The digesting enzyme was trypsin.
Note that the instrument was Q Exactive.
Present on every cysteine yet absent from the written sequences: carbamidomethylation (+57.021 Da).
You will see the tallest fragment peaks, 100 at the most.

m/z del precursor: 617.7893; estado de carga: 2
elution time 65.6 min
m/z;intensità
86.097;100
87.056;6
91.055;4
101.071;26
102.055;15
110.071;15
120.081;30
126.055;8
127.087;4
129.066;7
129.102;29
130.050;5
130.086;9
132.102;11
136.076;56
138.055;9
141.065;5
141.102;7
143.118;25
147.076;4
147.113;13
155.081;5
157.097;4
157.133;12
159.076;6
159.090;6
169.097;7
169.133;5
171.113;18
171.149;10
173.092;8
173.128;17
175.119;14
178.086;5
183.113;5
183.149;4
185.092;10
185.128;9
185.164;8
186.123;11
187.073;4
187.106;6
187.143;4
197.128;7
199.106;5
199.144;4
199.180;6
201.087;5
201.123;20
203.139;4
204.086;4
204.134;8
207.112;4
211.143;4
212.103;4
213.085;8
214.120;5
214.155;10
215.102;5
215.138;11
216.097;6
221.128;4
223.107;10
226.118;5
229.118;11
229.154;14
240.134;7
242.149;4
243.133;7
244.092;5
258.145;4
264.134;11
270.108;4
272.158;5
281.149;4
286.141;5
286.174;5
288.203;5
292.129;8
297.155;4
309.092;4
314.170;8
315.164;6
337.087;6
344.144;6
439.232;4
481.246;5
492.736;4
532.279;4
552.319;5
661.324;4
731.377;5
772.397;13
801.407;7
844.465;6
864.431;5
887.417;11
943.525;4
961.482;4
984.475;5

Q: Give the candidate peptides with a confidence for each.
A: YSPDGYLYTR
Match confidence: 0.99

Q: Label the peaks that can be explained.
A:
175.119: y1
439.232: y3
552.319: y4
772.397: y6
887.417: y7
984.475: y8
492.736: y8++
223.107: a2
270.108: internal PDG
86.097: imm. L/I
136.076: imm. Y